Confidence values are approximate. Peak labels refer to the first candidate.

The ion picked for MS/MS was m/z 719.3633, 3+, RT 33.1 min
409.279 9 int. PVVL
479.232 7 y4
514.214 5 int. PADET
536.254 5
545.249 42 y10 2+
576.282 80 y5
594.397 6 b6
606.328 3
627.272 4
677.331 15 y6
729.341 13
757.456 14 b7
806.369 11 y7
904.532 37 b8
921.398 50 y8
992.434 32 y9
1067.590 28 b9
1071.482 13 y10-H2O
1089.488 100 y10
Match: GKPVVLYFYPADETPGC(pam)TK
Chance of being right: 0.70
Observed mass: 2155.068 Da

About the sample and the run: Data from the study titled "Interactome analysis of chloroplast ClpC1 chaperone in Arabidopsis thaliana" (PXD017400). Species of origin: Arabidopsis thaliana. The sample: material: rosette leaf, StrepTactin affinity eluate. Enzyme: trypsin. The measurements were made on Q Exactive.